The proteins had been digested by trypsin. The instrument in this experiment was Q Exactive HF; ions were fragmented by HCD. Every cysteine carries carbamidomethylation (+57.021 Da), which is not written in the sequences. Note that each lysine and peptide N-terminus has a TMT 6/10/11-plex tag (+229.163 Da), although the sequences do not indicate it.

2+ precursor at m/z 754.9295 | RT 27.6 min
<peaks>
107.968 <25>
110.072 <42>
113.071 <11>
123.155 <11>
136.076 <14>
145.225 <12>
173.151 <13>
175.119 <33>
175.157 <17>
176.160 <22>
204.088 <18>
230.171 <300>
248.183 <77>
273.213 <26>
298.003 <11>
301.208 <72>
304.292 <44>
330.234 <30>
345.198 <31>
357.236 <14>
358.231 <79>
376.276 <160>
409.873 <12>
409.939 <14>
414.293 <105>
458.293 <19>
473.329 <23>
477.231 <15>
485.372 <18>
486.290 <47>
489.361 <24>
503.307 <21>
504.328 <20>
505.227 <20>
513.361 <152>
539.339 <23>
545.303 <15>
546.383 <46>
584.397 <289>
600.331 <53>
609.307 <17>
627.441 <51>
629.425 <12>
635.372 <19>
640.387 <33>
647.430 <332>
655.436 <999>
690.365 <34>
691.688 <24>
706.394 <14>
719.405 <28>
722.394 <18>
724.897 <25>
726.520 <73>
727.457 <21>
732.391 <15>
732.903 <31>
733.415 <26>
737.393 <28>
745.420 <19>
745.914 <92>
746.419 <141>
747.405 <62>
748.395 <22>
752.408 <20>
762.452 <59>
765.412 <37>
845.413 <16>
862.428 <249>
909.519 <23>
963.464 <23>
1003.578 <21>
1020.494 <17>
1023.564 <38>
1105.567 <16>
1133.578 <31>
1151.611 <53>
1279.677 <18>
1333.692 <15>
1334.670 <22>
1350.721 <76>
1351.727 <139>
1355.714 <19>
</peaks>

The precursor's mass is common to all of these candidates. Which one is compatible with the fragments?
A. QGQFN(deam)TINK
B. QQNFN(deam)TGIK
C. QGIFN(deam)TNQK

Answer: B (QQNFN(deam)TGIK). b and y ions with a match: 5 for A, 16 for B and 5 for C.

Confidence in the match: 99%
Marked peaks: 376.276 y1 +K | 489.361 y2 +I | 546.383 y3 +G | 647.430 y4 +T | 762.452 y5 +N(deam) | 909.519 y6 +F | 1023.564 y7 +N | 1151.611 y8 +Q | 358.231 b1 +Q | 486.290 b2 +Q | 600.331 b3 +N | 747.405 b4 +F | 862.428 b5 +N(deam) | 963.464 b6 +T | 1020.494 b7 +G | 1133.578 b8 +I | 629.425 y4-H2O | 745.420 y5-NH3 | 845.413 b5-NH3 | 330.234 a1 | 458.293 a2 | 719.405 a4 | 745.914 prec-H2O++ | 746.419 prec-NH3++ | 230.171 whole tag